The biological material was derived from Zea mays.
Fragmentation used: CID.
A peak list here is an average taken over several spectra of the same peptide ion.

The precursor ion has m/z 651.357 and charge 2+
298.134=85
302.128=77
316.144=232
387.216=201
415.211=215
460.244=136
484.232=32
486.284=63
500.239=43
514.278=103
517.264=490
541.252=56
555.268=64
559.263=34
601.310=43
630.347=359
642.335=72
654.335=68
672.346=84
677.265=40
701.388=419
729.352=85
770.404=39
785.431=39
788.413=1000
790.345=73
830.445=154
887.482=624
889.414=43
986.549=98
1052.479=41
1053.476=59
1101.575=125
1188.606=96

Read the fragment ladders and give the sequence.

With m/z 651.357 and charge 2+, the precursor has a neutral mass of 1300.699 Da.

y series read C-terminus first; origin at water plus a proton (19.018):
y(n) 460.244: +441.226 = an unread stretch
y(n) 517.264: +57.020 = G
y(n) 630.347: +113.083 = L/I
y(n) 701.388: +71.041 = A
y(n) 788.413: +87.025 = S
y(n) 887.482: +99.069 = V
y(n) 986.549: +99.067 = V
y(n) 1101.575: +115.026 = D
y(n) 1188.606: +87.031 = S
From the last y ion to the intact peptide (MH+): 113.10 = L/I

b ladder, starting at 1.007 for a proton, read from the N-terminus:
b(n) 316.144: +315.137 = a gap, perhaps E + W
b(n) 415.211: +99.067 = V
b(n) 514.278: +99.067 = V
b(n) 601.310: +87.032 = S
b(n) 672.346: +71.036 = A
b(n) 785.431: +113.085 = L/I

The steps fix LSDVVSALG<441.226>, where a mass stands for residues that they leave open. L stands for leucine or isoleucine, which have the same mass.

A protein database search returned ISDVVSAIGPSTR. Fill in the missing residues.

The gap of 441.226 is PSTR, calculated 441.234.
Total: 1300.699 Da calculated, 1300.699 Da from the precursor.

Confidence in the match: almost certain
Peak assignments:
460.244 → y4
517.264 → y5 +G
630.347 → y6 +I
701.388 → y7 +A
788.413 → y8 +S
887.482 → y9 +V
986.549 → y10 +V
1101.575 → y11 +D
1188.606 → y12 +S
316.144 → b3 +ISD
415.211 → b4 +V
514.278 → b5 +V
601.310 → b6 +S
672.346 → b7 +A
785.431 → b8 +I
500.239 → y5-NH3
770.404 → y8-H2O
298.134 → b3-H2O
654.335 → b7-H2O
387.216 → a4
486.284 → a5
642.335 → precursor-H2O++
302.128 → int. SDV